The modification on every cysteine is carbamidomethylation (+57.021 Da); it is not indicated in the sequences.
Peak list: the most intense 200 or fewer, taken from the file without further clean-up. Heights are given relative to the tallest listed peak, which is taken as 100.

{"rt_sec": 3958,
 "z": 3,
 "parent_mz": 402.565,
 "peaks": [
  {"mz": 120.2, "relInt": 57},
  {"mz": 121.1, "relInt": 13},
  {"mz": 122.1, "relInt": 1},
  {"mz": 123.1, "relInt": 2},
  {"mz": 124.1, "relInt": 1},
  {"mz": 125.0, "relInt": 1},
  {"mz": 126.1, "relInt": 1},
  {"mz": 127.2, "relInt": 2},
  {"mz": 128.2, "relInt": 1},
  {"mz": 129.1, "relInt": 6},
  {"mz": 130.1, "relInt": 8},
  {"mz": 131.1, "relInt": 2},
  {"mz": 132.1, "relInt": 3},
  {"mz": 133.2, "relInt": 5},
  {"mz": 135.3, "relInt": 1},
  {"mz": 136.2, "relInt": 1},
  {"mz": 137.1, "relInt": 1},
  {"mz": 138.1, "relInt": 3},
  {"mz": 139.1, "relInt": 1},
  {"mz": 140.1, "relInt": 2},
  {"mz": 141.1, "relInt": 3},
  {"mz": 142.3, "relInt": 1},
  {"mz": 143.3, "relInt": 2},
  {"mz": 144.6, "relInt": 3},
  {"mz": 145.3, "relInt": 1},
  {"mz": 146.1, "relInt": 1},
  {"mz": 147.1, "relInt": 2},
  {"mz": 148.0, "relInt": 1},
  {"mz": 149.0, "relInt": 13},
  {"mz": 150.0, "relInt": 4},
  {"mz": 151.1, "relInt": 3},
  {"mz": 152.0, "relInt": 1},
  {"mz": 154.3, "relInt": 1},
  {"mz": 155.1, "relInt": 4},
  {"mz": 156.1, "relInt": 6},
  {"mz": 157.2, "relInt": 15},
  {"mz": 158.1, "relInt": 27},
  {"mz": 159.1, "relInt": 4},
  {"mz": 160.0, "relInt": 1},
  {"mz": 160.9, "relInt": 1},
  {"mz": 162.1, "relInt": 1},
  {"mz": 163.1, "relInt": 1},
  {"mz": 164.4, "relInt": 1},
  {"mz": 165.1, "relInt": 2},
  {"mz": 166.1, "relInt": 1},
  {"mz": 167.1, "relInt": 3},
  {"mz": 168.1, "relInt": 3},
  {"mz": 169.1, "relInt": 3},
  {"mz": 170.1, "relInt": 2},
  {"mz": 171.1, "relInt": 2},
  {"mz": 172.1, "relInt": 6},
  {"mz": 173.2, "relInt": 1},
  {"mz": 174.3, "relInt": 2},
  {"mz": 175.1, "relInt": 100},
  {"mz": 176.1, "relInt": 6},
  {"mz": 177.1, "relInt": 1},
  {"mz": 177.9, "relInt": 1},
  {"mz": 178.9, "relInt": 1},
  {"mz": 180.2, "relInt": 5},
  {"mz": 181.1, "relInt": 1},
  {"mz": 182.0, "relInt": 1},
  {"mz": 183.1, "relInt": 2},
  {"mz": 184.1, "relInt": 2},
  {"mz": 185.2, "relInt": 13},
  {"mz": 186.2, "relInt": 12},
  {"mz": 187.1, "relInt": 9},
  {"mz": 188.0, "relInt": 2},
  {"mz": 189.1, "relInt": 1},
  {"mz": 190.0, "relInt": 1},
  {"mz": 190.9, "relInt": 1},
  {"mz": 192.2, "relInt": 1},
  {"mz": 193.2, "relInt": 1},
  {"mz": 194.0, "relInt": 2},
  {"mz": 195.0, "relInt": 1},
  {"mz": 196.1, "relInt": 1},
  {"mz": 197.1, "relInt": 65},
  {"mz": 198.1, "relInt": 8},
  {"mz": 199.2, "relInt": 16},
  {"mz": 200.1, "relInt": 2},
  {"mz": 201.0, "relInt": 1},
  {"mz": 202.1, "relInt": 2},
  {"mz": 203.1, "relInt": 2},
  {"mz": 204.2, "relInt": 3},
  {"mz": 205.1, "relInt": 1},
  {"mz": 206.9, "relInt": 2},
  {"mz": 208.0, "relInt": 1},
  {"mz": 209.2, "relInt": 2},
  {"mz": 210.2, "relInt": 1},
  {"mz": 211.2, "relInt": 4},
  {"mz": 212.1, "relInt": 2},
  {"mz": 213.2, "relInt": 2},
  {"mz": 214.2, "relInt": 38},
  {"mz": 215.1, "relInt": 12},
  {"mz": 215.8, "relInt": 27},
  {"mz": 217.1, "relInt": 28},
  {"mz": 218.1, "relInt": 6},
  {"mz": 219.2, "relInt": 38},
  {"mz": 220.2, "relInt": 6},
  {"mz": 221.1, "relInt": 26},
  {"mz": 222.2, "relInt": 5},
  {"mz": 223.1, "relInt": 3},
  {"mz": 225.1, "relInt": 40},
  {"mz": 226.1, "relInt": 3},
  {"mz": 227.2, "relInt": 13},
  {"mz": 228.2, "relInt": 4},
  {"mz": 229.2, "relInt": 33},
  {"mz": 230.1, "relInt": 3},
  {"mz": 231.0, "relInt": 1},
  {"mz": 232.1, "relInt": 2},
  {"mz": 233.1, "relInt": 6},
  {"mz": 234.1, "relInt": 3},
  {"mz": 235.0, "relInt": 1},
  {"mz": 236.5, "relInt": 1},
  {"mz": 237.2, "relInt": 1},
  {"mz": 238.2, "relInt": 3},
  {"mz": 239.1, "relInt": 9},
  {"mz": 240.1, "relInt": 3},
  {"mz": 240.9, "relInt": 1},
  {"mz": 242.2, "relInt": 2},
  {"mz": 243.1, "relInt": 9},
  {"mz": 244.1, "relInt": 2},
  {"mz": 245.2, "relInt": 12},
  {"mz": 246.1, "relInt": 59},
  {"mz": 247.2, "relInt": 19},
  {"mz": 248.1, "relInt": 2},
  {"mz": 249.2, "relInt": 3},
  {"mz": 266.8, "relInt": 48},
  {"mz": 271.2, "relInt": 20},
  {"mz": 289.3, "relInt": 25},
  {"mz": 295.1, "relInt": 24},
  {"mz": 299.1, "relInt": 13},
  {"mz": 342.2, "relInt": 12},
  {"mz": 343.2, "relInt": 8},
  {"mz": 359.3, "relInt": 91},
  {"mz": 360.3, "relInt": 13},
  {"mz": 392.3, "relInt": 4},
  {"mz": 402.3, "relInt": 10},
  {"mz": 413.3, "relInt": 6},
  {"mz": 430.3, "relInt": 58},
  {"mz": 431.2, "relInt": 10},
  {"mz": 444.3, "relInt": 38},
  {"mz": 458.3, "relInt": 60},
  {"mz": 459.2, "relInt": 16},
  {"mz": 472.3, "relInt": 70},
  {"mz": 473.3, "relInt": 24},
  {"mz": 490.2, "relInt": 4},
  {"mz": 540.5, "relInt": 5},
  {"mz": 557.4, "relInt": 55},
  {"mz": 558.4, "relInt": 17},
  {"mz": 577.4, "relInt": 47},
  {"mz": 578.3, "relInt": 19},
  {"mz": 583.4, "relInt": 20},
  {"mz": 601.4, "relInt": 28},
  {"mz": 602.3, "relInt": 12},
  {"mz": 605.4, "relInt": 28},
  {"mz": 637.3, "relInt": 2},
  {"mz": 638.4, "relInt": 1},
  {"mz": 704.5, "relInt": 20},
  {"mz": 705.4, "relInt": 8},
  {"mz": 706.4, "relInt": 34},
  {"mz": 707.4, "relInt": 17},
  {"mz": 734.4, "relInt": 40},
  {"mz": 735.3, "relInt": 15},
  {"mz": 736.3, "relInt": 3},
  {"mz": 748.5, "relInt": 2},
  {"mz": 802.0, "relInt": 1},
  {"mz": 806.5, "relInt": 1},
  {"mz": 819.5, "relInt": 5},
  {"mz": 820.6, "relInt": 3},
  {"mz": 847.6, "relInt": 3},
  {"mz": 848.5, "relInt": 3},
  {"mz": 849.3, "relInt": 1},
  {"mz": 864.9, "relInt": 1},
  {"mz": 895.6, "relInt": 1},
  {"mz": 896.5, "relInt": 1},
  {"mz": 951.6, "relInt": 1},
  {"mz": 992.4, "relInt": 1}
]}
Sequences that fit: {"GRPFFELLAR": 0.99}
Modified residues: none | Chemical formula: C57H88N16O13 | Bonds covered: 7 of 9 | Protein match: Trans-aconitate 2-methyltransferase (tam, I7G3M9) | Taxon: Mycolicibacterium smegmatis | Order taken from the database: G1-R2, P3-F4
Fragment matches: 175.1 = y(1), 359.3 = y(3), 472.3 = y(4), 197.1 = b(2)-NH3, 458.3 = b(4), 246.1 = y(2), 120.2 = Imm-F, 734.4 = b(6), 214.2 = b(2), 601.4 = y(5), 605.4 = b(5), 158.1 = y(1)-NH3, 473.3 = y(4) isotope, 583.4 = y(5)-H2O, 459.2 = b(4) isotope, 157.2 = y(1)-H2O, 735.3 = b(6) isotope, 360.3 = y(3) isotope, 602.3 = y(5) isotope, 342.2 = y(3)-NH3, 847.6 = b(7), 748.5 = y(6)

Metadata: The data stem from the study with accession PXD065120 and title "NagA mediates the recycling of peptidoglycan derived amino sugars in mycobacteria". Species sampled: Mycolicibacterium smegmatis. The digesting enzyme was trypsin. MS instrument: Orbitrap Fusion. Low-resolution MS/MS; allow 0.5 m/z on fragment masses.